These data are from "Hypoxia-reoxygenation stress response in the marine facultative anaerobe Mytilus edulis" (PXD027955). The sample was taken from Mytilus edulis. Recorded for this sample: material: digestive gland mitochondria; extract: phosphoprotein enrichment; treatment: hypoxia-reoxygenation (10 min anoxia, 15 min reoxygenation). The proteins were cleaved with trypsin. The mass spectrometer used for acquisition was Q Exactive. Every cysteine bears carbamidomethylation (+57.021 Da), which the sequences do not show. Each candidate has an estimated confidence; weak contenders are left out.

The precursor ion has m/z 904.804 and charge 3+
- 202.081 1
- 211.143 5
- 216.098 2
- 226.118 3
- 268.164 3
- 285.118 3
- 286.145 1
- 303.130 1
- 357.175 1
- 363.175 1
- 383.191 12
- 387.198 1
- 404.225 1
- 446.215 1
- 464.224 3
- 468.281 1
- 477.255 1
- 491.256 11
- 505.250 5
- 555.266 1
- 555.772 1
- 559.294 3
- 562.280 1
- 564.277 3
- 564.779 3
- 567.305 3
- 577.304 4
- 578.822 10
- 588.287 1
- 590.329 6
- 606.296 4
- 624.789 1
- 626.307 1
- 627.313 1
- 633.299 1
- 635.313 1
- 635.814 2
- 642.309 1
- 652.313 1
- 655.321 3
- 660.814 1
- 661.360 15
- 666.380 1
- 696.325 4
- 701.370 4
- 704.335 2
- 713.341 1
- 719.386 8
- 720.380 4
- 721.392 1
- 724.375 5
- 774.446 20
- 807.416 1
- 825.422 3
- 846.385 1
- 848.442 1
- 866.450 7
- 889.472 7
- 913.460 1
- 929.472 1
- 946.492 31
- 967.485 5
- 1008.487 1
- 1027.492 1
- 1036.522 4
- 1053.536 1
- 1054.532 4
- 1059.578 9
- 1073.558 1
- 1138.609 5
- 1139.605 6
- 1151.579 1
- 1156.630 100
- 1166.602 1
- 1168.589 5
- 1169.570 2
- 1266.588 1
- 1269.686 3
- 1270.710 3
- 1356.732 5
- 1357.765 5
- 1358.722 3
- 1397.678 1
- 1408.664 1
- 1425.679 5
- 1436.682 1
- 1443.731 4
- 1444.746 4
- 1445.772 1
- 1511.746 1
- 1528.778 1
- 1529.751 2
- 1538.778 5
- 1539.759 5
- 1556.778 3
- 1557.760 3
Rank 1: AAPQHTIFTSNTSSLPIGDIAVSTQR [0.99]
Intensity explained: 75%
Bond coverage: 16 of 25
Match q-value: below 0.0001
Observed mass: 2711.390 Da
Ion assignments:
  202.081 internal-SN
  211.143 internal-LP
  216.098 internal-NT
  226.118 internal-PQ
  268.164 internal-PIG
  285.118 internal-TSN-H2O
  303.130 internal-TSN
  357.175 internal-GDIA
  363.175 internal-PQH
  383.191 internal-PIGD
  387.198 y3-NH3
  404.225 y3
  464.224 internal-PQHT
  477.255 a5
  491.256 y4
  505.250 b5
  578.822 y11^2
  588.287 b6-H2O
  590.329 y5
  606.296 b6
  626.307 b12-H2O^2
  635.313 b12^2
  635.814 b12^2 13C
  661.360 y6
  701.370 b7-H2O
  713.341 b14-H2O^2
  719.386 b7
  724.375 internal-PQHTIF
  774.446 y7
  848.442 b8-H2O
  866.450 b8
  889.472 y8
  929.472 y9-NH3
  946.492 y9
  1036.522 b10-H2O
  1053.536 b21-NH3^2
  1054.532 b10
  1059.578 y10
  1138.609 y11-H2O
  1139.605 y11-NH3
  1156.630 y11
  1356.732 y13
  1425.679 b14-H2O
  1528.778 a15
  1539.759 b15-NH3
  1556.778 b15